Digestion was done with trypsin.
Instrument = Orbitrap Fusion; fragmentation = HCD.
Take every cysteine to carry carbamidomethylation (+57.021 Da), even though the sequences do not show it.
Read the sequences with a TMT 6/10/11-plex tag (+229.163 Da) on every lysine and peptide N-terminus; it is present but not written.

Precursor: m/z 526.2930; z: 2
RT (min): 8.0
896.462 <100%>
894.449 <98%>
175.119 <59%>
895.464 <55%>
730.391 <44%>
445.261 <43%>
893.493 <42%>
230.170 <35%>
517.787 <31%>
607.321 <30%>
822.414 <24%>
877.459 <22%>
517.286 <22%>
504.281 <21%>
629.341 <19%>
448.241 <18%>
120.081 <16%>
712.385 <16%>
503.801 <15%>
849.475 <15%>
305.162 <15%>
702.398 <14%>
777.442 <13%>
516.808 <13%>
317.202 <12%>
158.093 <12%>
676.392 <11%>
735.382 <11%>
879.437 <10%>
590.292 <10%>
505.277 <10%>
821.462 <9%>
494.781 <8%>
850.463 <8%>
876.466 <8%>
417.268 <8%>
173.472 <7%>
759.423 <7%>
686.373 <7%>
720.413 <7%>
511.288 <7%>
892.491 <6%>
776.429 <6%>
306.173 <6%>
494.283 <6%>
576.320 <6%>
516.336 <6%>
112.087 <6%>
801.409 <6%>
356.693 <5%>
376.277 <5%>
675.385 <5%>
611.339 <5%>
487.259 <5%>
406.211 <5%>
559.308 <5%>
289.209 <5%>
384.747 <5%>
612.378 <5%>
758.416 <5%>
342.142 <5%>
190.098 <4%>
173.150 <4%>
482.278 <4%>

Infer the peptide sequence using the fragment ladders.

Given a precursor m/z of 526.2930 and a charge of 2+, the neutral mass equals 1050.571 Da.

Beginning at water plus a proton (19.018), read the y ions from the C-terminus:
y1 175.119: +156.101 = R
y? 607.321: +432.202 = an unread stretch
y? 735.382: +128.061 = Q
Beyond the last y ion, up to the whole peptide (MH+): 316.20 = S with the terminal +229.16

b series (read from the N-terminus; start 1.007, a proton):
b1 317.202: +316.195 = S with the terminal +229.16
b2 445.261: +128.059 = Q
b4 629.341: +184.080 = a gap, perhaps P + S
b5 730.391: +101.050 = T
b6 877.459: +147.068 = F
The whole peptide (MH+ - H2O) lies 156.11 above the last b ion, matching R

Partial sequence: SQ[184.080]TFR.

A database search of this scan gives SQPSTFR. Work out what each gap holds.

PS weighs 184.085, for the gap of 184.080.
The peptide's calculated mass is 1050.566 Da.

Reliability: 0.98
Fragment annotation: 175.119 -> y1 | 730.391 -> b5 | 445.261 -> b2 | 230.170 -> tag ion | 607.321 -> y5 | 877.459 -> b6 | 517.286 -> parent-H2O²⁺ | 629.341 -> b4 | 120.081 -> immonium F | 712.385 -> b5-H2O | 305.162 -> y2-NH3 | 702.398 -> a5 | 317.202 -> b1 | 158.093 -> y1-NH3 | 735.382 -> y6 | 590.292 -> y5-NH3 | 417.268 -> a2 | 112.087 -> immonium R-NH3 | 611.339 -> b4-H2O | 406.211 -> y3-NH3 | 289.209 -> a1